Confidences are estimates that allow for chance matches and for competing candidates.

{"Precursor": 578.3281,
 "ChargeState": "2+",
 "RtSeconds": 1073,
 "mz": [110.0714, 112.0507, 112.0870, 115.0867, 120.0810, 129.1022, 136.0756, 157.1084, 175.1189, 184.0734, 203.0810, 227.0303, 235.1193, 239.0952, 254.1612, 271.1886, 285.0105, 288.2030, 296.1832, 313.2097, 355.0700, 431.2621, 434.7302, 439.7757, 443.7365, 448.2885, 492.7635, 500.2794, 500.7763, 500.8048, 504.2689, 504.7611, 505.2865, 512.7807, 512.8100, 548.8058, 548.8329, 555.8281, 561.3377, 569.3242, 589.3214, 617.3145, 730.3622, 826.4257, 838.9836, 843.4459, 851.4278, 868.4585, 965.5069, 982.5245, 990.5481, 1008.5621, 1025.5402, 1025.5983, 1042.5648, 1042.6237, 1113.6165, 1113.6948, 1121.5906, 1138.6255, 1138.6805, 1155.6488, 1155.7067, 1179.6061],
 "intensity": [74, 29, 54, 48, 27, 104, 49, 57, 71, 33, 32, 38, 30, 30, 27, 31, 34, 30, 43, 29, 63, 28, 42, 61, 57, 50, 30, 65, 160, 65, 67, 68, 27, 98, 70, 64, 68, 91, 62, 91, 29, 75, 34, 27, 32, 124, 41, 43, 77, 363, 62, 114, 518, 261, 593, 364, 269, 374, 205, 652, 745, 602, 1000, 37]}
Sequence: RRSAYPHRL, 0.90
Calculated mass: 1154.6421 Da
Precursor mass error: -0.4 ppm
Intensity explained: 22%
Cleavages seen: 4 of 8
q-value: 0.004
Neutral mass: 1154.642 Da
Order not fixed by the main ion series: S3-H7
Interpreted peaks:
ion	m/z
imm H	110.07
imm R-NH3	112.09
imm Y	136.08
y2	288.20
b2-NH3	296.18
b2	313.21
b7^2	434.73
y8^2	500.28
b8-NH3^2	504.27
y4-NH3	505.29
b8^2	512.78
p-H2O^2	569.32
b5-NH3	617.31
y7-NH3	826.43
y7	843.45
b7-NH3	851.43
b7	868.46
y8-NH3	982.52
p	1155.65

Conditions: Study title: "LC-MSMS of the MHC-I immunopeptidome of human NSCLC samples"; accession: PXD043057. The sample originates from Homo sapiens. Sample details: material: lung tumor tissue; clinical group: non-small cell lung carcinoma; extract: MHC class I immunoprecipitation (W6/32), eluted peptides. Note that the peptides were measured with no protease digestion. The data come from orbitrap.